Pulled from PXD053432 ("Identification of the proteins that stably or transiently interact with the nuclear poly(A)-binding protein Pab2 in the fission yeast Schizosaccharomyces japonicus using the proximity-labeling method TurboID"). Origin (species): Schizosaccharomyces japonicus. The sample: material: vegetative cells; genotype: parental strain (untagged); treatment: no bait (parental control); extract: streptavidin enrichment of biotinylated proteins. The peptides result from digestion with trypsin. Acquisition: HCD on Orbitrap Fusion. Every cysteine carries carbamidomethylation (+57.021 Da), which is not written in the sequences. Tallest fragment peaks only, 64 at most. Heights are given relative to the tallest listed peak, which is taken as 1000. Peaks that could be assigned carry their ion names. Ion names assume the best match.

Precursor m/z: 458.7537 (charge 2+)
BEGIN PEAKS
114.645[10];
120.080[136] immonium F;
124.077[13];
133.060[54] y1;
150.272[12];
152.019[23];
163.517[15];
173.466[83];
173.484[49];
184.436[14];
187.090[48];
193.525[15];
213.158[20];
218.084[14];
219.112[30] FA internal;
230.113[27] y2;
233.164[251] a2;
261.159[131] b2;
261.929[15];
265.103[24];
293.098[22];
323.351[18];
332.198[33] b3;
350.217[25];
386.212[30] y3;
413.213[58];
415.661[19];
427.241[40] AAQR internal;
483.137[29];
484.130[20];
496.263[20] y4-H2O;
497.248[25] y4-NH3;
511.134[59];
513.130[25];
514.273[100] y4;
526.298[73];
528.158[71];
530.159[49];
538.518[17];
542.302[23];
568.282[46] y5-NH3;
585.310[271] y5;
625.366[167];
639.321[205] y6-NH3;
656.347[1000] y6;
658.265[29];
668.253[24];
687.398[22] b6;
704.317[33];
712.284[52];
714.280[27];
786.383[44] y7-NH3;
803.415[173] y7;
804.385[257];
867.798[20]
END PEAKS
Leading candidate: LFAAQRPN
ID confidence: 0.99
Mods: none
Calculated monoisotopic mass: 915.4926 Da
Mass error: +0.2 ppm
Explained intensity: 64%
Bonds covered: 7 of 7
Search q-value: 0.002
Species: Schizosaccharomyces japonicus